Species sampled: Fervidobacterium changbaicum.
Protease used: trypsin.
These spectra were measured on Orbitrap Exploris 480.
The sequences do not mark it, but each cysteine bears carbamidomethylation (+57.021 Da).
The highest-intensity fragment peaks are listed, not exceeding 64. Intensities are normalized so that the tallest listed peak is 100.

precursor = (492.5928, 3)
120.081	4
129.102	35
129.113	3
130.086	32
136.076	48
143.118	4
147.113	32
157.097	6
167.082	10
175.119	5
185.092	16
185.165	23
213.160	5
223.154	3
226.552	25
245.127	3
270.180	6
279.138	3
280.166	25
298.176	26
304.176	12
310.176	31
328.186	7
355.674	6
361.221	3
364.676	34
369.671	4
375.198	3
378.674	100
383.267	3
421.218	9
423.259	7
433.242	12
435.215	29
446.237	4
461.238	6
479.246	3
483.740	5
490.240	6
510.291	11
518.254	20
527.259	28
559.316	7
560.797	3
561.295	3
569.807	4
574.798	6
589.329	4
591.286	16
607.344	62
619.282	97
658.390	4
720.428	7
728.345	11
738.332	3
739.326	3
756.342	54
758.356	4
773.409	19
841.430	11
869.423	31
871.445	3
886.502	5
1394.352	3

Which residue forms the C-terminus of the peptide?
K, lysine.

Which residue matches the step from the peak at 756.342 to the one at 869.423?
A gap of 113.081 fits leucine or isoleucine (L/I), residue mass 113.084.

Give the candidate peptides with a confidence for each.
{"RFEGEHLPSLYK": "firm"}

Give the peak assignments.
{"378.67": "b6^2", "619.28": "b5", "607.34": "y5", "756.34": "b6", "136.08": "immonium Y", "129.10": "y1-H2O", "130.09": "y1-NH3", "147.11": "y1", "310.18": "y2", "869.42": "b7", "435.22": "b7^2", "527.26": "b9^2", "298.18": "int(LPS)", "280.17": "int(LPS-H2O)", "518.25": "b9-H2O^2", "185.09": "int(PS)", "591.29": "a5", "304.18": "b2", "728.35": "a6", "510.29": "y4", "841.43": "a7", "167.08": "int(PS-H2O)", "720.43": "y6", "423.26": "y3", "157.10": "int(PS-CO)", "574.80": "b10-H2O^2", "490.24": "b4", "461.24": "int(PSLY)", "483.74": "b8^2", "369.67": "b6-H2O^2", "120.08": "immonium F", "589.33": "y5-H2O", "129.11": "a1", "738.33": "b6-H2O"}

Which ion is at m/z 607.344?
m/z 607.344 is labelled y5, which refers to the last 5 residues (PSLYK), charge 1+.

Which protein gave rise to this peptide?
PLP-dependent aminotransferase family protein (CBS1_01045, A0ABX5QUP2), residues 220 to 231.

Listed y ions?
y1, y2, y3, y4, y5 and y6.

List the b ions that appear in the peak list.
b2, b4, b5, b6, b7, b8 and b9.